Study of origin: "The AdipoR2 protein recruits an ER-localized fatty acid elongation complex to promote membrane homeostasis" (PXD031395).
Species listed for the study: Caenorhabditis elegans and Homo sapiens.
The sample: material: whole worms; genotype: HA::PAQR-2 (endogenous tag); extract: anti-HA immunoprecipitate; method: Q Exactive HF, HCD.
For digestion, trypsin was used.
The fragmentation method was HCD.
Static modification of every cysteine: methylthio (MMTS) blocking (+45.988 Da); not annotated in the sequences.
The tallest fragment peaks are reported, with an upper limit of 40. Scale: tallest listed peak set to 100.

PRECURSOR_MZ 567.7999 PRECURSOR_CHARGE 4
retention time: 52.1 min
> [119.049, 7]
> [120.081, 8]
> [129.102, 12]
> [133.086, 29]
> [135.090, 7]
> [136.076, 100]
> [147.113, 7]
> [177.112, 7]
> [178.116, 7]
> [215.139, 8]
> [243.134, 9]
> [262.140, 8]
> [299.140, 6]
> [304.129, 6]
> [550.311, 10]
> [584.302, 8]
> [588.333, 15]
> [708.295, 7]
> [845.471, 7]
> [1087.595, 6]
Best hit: LEAGNVYYSALEIKEPTKDK, 90%
Modified residues: none
Chemical formula: C102H162N24O34
Calculated mass: 2267.1685 Da
Precursor error: +0.9 ppm
Share of listed intensity explained: 66%
Cleavages seen: 7 of 19
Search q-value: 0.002
From protein: Disorganized muscle protein 1 (dim-1, Q18066)
Marked peaks:
136.076,imm Y
588.333,y5
129.102,y1-H2O
243.134,b2
584.302,b6
262.140,y2
215.139,a2
147.113,y1
845.471,y7
1087.595,y9